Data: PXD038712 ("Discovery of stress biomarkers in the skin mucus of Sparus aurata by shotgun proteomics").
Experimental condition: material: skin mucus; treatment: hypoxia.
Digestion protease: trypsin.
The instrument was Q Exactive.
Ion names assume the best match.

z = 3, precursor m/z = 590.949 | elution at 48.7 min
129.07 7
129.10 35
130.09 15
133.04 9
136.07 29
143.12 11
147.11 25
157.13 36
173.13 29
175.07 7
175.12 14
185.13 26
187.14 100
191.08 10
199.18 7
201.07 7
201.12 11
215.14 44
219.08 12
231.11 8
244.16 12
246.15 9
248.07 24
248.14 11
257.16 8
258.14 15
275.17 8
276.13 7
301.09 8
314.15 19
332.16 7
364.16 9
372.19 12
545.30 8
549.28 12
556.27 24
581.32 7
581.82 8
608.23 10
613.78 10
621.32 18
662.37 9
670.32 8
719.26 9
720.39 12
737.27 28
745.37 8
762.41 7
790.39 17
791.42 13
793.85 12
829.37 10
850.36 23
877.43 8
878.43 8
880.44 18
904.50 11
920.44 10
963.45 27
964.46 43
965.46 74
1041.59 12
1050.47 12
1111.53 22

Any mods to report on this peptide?
Yes, carbamidomethylation on C4.

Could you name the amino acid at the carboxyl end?
K, lysine.

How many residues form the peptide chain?
Residues: 16.

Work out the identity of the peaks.
y1	147.11
y2	275.17
y7	790.39
y10	1111.53
y10^2+	556.27
y11^2+	613.78
y12^2+	670.32
y14^2+	793.85
y15^2+	829.37
b2	185.13
y1-H2O	129.10
y1-NH3	130.09
y2-H2O	257.16
y2-NH3	258.14
a2	157.13
a3	244.16
imm. C(cam)	133.04

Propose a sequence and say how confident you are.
{"IASC[+57.0215]IDPSHGLTDEQK": 0.99}

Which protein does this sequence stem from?
Isobutyryl-CoA dehydrogenase, mitochondrial (ACAD8, A0A671WP00), residues 34 to 49.

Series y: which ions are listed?
y1, y2, y7, y10, y11, y12, y14 and y15.

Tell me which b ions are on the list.
b2.